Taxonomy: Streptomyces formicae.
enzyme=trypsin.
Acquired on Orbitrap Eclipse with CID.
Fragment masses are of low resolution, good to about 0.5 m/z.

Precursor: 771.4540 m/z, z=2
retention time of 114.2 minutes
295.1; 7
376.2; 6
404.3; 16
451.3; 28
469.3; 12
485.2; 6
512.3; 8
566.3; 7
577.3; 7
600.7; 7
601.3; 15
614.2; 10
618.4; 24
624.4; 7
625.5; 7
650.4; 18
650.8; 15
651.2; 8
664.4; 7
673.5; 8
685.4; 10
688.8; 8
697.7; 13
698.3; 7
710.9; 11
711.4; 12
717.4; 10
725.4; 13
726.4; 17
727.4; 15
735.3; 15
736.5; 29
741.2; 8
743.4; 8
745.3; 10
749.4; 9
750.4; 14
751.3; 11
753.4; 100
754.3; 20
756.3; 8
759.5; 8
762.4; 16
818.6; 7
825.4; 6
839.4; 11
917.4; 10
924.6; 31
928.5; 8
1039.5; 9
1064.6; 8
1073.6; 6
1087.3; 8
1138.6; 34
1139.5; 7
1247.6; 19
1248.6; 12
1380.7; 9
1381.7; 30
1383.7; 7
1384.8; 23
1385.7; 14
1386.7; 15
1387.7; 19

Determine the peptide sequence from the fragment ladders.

Precursor neutral mass is 1540.893 Da (m/z 771.4540, charge state 2+).

With water plus a proton (19.018) as the starting point, the y ladder from the C-terminus reads:
y(n) 577.3: +558.3 = a stretch that the mass alone does not identify
y(n) 825.4: +248.1 = a gap that fits F + T, or M(+15.99) + T (order open)
y(n) 924.6: +99.2 = V
y(n) 1039.5: +114.9 = D
y(n) 1138.6: +99.1 = V
Step from the final y ion to the whole peptide (MH+): 403.3 = V with the terminal +304.21

b ladder, read from the N-terminal end, beginning with a proton (1.007):
b1 404.3: +403.3 = V with the terminal +304.21
b3 618.4: +214.1 = a gap that fits D + V, or L/I + T (order open)
b4 717.4: +99.0 = V
b5 818.6: +101.2 = T
b7 1064.6: +246.0 = a gap that fits D + M, or F + V, or M(+15.99) + V (order open)
Step from the final b ion to the whole peptide (MH+ - H2O): 459.3 = a stretch that the mass alone does not identify

Joining the ladders at b 818.6 and y 577.3: 147.0 = F
Joining the ladders at b 1064.6 and y 577.3: 99.0 = V

So far the sequence reads [TMTpro]-VVDVTFV[459.3 Da], with masses in place of the unread parts.

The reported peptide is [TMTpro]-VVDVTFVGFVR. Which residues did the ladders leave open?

459.3 = GFVR (calculated 459.259)
Whole peptide: calculated 1540.894 Da, measured 1540.893.

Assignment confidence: firm, 99%
Annotated peaks: 376.2 -> a1 | 404.3 -> b1 | 485.2 -> b2-H2O | 577.3 -> y5 | 618.4 -> b3 | 717.4 -> b4 | 762.4 -> p-H2O²⁺ | 818.6 -> b5 | 825.4 -> y7 | 924.6 -> y8 | 1039.5 -> y9 | 1064.6 -> b7 | 1138.6 -> y10 | 1139.5 -> y10 M+1